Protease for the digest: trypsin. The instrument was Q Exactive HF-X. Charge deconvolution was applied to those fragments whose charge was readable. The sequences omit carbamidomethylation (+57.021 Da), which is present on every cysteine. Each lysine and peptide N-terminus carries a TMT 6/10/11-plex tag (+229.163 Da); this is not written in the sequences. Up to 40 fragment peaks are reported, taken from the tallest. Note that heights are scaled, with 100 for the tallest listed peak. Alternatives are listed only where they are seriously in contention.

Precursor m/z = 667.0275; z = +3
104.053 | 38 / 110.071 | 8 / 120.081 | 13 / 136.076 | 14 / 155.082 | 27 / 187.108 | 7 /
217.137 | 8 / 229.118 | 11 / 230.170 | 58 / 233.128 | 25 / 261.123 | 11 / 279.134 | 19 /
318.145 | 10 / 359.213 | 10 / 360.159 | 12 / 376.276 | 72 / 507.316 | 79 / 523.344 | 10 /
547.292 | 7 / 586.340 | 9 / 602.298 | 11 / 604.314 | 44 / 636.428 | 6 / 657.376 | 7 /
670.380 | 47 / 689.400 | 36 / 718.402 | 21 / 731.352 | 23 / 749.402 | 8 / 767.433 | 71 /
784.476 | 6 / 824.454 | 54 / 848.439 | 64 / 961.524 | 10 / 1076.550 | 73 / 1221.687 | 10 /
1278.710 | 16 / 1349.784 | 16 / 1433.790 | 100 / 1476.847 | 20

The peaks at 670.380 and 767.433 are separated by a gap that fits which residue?
They sit 97.053 apart, and that matches proline (P) (residue mass 97.053).

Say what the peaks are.
y1 +K = 376.28; y2 +M = 507.32; y3 +Y = 670.38; y4 +P = 767.43; y5 +G = 824.45; b1 +E = 359.21; b3 +TS = 547.29; b4 +G = 604.31; b6 +LM = 848.44; b7 +L = 961.52; b8 +D = 1076.55; int. GP = 155.08; int. LD = 229.12; int. PY-CO = 233.13; int. PY = 261.12; int. GPY = 318.15; int. MLD = 360.16; imm. M = 104.05; imm. Y = 136.08; tag ion = 230.17

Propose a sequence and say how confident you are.
1. ETSGLMLDVGPYMK: 99%